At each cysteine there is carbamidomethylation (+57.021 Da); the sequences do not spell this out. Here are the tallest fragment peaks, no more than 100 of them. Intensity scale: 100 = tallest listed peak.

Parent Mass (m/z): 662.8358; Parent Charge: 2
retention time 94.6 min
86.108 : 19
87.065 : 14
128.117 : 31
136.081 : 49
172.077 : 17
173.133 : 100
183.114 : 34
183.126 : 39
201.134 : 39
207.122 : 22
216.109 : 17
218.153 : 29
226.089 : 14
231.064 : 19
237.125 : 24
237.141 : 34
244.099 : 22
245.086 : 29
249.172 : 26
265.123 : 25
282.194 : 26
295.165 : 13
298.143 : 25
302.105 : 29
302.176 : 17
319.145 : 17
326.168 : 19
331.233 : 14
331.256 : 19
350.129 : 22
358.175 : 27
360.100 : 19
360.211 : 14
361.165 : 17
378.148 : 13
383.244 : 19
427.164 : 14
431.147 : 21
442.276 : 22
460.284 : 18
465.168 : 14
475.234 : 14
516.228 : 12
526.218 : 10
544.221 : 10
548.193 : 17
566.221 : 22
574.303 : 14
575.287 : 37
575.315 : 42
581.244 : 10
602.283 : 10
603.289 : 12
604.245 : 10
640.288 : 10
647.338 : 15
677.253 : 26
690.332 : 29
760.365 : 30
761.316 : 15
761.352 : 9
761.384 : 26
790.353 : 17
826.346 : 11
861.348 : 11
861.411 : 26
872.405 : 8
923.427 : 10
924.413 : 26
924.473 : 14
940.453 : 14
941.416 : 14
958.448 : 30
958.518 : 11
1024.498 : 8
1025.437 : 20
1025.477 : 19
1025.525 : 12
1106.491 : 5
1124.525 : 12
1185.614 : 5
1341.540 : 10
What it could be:
- VTVTYADDQ[+0.9840]LAK	98%
Chemical formula: C58H93N13O22; Monoisotopic mass: 1323.6558 Da; Error: +0.9 ppm; Explained intensity: 27%; Bond coverage: 9 of 11; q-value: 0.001; Order not shown by the fragments: V1-T2, A11-K12
Ions assigned:
| m/z | ion |
|---|---|
| 173.133 | a2 |
| 575.315 | y5 |
| 183.114 | b2-H2O |
| 218.153 | y2 |
| 690.332 | y6 |
| 924.413 | y8 |
| 350.129 | int(YAD) |
| 431.147 | int(ADDQ[+0.9840]) |
| 360.100 | int(DDQ[+0.9840]) |
| 383.244 | b4-H2O |
| 1025.477 | y9 |
| 460.284 | y4 |
| 302.176 | int(TVT) |
| 331.233 | y3 |
| 465.168 | int(YADD) |
| 1124.525 | y10 |
| 761.352 | y7 |

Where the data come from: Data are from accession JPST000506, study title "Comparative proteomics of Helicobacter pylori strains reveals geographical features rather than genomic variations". Protease for the digest: trypsin.